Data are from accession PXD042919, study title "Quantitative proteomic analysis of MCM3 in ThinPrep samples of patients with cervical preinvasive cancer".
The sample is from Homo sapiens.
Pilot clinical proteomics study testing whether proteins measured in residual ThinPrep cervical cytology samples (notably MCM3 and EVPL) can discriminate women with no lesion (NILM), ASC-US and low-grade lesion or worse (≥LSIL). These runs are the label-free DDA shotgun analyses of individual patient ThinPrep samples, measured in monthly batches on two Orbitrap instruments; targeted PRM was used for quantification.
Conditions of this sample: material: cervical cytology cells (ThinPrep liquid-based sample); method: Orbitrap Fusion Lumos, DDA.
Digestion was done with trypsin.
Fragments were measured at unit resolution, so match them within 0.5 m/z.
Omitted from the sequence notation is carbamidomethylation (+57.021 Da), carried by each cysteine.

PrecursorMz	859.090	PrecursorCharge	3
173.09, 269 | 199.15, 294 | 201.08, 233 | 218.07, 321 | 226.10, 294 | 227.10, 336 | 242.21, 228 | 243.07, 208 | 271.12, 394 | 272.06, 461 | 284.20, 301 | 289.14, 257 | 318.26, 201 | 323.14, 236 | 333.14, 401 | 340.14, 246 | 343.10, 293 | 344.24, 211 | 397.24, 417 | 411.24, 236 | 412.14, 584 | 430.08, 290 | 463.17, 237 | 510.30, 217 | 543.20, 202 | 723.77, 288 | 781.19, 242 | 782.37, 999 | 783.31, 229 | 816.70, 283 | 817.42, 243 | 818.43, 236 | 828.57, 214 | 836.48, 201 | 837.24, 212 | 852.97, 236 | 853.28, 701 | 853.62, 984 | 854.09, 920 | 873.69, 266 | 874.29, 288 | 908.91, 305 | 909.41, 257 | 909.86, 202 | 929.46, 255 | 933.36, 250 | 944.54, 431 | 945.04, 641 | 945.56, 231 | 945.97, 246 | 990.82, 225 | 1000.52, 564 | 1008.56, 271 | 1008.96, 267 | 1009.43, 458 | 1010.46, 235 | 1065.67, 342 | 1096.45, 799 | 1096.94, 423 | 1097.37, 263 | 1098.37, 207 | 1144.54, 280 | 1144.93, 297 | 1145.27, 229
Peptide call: QCASLQAAIADAEQRGEMALKDAK
ID confidence: highly likely
Theoretical neutral mass: 2574.2530 Da
Explained intensity: 24%
Bond coverage: 8 of 23
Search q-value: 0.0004
Protein: Keratin, type II cytoskeletal 6C (KRT6C, P48668)
Position in protein: 401-424
Order not fixed by the main ion series: Q1-C2, A3-L5, I9-D11, A12-K21, A23-K24
Identified fragments: 201.08 (y2-NH3); 218.07 (y2); 271.12 (b2-H2O); 289.14 (b2); 333.14 (y3); 343.10 (b3-NH3); 430.08 (b4-NH3); 543.20 (b5-NH3); 723.77 (y13(2+)); 816.70 (y23(3+) or y15(2+)); 853.28 (precursor-H2O(3+)); 873.69 (y16(2+)); 908.91 (y17(2+)); 944.54 (y18(2+)); 1008.56 (y19(2+)); 1144.54 (y22(2+))